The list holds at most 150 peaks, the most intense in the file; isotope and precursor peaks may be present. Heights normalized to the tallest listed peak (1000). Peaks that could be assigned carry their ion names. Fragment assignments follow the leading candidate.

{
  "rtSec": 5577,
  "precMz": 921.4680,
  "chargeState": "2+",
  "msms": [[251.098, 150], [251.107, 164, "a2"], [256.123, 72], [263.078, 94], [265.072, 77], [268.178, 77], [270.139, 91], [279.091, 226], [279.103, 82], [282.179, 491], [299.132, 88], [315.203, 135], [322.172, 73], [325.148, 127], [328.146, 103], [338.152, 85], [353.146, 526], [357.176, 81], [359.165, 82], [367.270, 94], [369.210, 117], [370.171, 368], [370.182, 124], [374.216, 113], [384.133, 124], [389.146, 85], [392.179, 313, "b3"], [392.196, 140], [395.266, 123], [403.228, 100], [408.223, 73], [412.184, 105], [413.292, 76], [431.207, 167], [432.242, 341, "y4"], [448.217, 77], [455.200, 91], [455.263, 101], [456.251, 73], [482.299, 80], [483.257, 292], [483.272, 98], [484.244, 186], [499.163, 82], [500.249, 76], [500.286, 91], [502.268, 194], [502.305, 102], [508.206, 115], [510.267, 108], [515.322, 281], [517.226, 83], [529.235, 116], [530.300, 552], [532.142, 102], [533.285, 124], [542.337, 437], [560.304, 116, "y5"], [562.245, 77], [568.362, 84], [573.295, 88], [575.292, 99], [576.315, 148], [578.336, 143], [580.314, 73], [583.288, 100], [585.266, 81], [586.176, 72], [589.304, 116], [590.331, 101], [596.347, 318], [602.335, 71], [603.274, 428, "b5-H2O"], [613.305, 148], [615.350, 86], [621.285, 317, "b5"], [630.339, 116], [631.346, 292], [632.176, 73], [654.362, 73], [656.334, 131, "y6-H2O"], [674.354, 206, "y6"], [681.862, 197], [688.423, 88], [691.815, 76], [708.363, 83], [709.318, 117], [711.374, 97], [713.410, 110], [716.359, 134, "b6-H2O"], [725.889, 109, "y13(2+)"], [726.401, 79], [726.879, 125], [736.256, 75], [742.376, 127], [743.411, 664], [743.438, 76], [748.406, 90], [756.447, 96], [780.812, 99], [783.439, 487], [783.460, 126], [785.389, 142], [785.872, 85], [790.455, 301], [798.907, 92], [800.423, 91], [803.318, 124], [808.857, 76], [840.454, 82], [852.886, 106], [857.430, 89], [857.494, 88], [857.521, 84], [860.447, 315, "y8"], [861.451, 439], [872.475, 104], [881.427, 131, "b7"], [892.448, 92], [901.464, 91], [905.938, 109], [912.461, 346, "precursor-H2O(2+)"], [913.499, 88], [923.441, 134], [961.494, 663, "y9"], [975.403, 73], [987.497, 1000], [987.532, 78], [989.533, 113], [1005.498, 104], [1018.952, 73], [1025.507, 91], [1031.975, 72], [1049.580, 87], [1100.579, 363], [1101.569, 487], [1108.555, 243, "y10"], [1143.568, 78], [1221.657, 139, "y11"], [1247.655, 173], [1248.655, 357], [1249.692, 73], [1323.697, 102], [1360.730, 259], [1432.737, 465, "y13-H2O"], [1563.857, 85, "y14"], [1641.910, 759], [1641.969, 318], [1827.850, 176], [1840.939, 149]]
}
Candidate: DYIQTLFTSVNQVGEK
Confidence in the match: 99%
PTMs: none
Monoisotopic mass: 1840.9207 Da
Error: +0.4 ppm
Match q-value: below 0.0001
From protein: Probable mitochondrial import receptor subunit tom40 (tom40, O13656)
Neutral mass: 1840.921 Da
Order not shown by the fragments: D1-Y2, Q4-T5, S9-V10, V13-K16
Another precursor seems to contribute: NSPAIIFIDEIDSIAPK, charge 2, m/z 921.99; its peaks: b3 299.132, y3 315.203, b4 370.171, b5 483.257, y5 515.322, b7 743.411, y8 872.475, y9 987.497, y10 1100.579, y11 1247.655, y12 1360.730, y15 1641.910

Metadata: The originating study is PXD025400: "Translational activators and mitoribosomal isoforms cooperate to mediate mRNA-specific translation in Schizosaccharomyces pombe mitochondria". Origin (species): Schizosaccharomyces pombe 927. Digested with trypsin. Spectrometer: timsTOF Pro.